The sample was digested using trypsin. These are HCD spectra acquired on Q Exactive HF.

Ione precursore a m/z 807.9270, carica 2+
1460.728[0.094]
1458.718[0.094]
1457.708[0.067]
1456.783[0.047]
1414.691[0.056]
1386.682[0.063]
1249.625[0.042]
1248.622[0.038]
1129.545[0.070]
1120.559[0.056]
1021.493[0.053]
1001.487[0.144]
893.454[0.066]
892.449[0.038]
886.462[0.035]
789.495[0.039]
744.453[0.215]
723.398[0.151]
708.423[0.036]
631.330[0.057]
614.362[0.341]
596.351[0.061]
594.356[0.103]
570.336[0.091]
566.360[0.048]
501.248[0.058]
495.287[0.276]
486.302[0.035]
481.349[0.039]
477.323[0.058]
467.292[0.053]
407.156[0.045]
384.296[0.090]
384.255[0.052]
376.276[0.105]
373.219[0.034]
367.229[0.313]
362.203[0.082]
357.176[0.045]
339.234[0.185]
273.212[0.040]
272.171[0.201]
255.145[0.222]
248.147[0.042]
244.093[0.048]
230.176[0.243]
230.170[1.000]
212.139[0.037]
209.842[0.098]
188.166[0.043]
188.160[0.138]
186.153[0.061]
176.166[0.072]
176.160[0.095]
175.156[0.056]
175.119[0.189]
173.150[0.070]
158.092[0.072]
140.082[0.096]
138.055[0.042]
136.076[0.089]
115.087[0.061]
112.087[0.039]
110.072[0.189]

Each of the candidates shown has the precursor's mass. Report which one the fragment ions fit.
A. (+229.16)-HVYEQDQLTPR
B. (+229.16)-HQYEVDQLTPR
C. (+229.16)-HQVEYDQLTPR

C ((+229.16)-HQVEYDQLTPR). For the b and y ions, the match counts are 11 for A, 13 for B and 17 for C.

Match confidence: high, 99%
Interpreted peaks: intact tag at 230.170, y5+ at 614.362, b1+ at 367.229, b2+ at 495.287, y2-NH3+ at 255.145, y2+ at 272.171, y1+ at 175.119, Imm-H at 110.072, a1+ at 339.234, b4+ at 723.398, b6+ at 1001.487, b3+ at 594.356, Imm-Y at 136.076, y1-NH3+ at 158.092, b7+ at 1129.545, y5-H2O+ at 596.351, b6++ at 501.248, y9+ at 1120.559, y8+ at 1021.493, a2+ at 467.292, internal DQ at 244.093, a3+ at 566.360, internal QVE at 357.176, internal YDQ at 407.156, y10+ iso1 at 1249.625, Imm-R-NH3 at 112.087, y7+ at 892.449, y10+ at 1248.622, y4+ at 486.302, b5+ at 886.462, y3+ at 373.219